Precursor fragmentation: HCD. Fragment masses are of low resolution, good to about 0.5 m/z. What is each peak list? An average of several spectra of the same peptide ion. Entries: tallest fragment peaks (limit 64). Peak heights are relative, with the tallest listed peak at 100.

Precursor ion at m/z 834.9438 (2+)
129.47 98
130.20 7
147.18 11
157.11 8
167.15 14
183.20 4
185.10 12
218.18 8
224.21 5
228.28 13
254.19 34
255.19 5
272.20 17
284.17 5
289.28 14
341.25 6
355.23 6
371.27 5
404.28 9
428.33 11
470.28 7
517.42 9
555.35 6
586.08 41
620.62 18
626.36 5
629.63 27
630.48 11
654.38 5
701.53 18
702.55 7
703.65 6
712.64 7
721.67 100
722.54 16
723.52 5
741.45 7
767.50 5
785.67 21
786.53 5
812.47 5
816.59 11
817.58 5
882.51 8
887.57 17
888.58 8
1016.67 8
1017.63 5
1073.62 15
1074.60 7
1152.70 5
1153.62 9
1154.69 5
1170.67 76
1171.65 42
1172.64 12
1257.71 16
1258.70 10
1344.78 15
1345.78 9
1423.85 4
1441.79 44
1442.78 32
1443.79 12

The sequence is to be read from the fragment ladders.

Precursor record: m/z 834.9438 | charge 2+ | neutral mass 1667.873 Da.

y ions read from the C-terminal end; the starting point is water plus a proton (19.018):
y1 147.18: +128.16 = K/Q
y2 218.18: +71.00 = A
y3 289.28: +71.10 = A
y4 404.28: +115.00 = D
y5 517.42: +113.14 = L/I
y6 630.48: +113.06 = L/I
y7 701.53: +71.05 = A
y8 816.59: +115.06 = D
y9 887.57: +70.98 = A
y10 1016.67: +129.10 = E
y11 1073.62: +56.95 = G
y12 1170.67: +97.05 = P
y13 1257.71: +87.04 = S
y14 1344.78: +87.07 = S
y15 1441.79: +97.01 = P
Last y ion to whole peptide (MH+): 227.09 = a gap that may be A + R, or K/Q + V, or L/I + N (this step gives no order)

From these steps alone: [gap 227.09]PSSPGEADALLDAA(K/Q). Any L could be I.

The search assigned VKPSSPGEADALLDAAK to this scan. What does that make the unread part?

Gap 227.09 -> VK (227.163)
Total: 1667.873 Da calculated, 1667.873 Da from the precursor.

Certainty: near certain, 99%
Peak labels:
- 130.20: y(1)-NH3
- 147.18: y(1)
- 218.18: y(2)
- 228.28: b(2)
- 272.20: y(3)-NH3
- 289.28: y(3)
- 404.28: y(4)
- 517.42: y(5)
- 586.08: y(12)++
- 620.62: y(13)-H2O++
- 629.63: y(13)++
- 630.48: y(6)
- 701.53: y(7)
- 702.55: y(7) M+1
- 712.64: y(15)-H2O++
- 721.67: y(15)++
- 785.67: y(16)++
- 816.59: y(8)
- 817.58: y(8) M+1
- 887.57: y(9)
- 888.58: y(9) M+1
- 1016.67: y(10)
- 1017.63: y(10) M+1
- 1073.62: y(11)
- 1074.60: y(11) M+1
- 1153.62: y(12)-NH3
- 1154.69: y(12)-NH3 M+1
- 1170.67: y(12)
- 1171.65: y(12) M+1
- 1257.71: y(13)
- 1258.70: y(13) M+1
- 1344.78: y(14)
- 1345.78: y(14) M+1
- 1441.79: y(15)
- 1442.78: y(15) M+1